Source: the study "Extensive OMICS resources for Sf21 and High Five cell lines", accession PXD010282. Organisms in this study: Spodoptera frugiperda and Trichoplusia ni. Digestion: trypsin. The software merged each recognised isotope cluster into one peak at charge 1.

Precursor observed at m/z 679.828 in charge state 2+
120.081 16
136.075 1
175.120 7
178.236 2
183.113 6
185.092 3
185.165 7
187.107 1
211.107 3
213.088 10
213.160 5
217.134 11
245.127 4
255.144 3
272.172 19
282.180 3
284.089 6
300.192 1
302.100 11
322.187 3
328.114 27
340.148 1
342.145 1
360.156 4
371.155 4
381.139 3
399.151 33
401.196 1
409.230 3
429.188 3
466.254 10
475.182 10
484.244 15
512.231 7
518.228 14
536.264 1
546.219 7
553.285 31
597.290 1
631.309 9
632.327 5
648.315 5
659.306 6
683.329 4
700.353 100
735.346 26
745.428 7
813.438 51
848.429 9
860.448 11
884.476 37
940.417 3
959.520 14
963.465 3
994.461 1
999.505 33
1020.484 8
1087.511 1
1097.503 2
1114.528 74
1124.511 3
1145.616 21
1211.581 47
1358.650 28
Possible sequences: {"FPDDAIFSGHPR": 0.99}
Formula: C62H87N17O18; Calculated monoisotopic mass: 1357.6415 Da; Bond coverage: 11 of 11; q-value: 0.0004; Protein match: Glutamate--cysteine ligase (LOC113492726, A0A7E5VCZ2); Order not shown by the fragments: none
What each peak is:
120.081 → immonium F
175.120 → y1
185.092 → internal-PD-CO
213.088 → internal-PD
217.134 → a2
245.127 → b2
255.144 → y2-NH3
272.172 → y2
302.100 → internal-DDA
328.114 → internal-PDD
342.145 → b3-H2O
360.156 → b3
399.151 → internal-PDDA
409.230 → y3
429.188 → internal-FSGH
466.254 → y4
475.182 → b4
518.228 → a5
536.264 → y5-NH3
546.219 → b5
553.285 → y5
597.290 → y11-H2O^2
631.309 → a6
659.306 → b6
683.329 → y6-NH3
700.353 → y6
813.438 → y7
884.476 → y8
999.505 → y9
1097.503 → y10-NH3
1114.528 → y10
1211.581 → y11
1358.650 → parent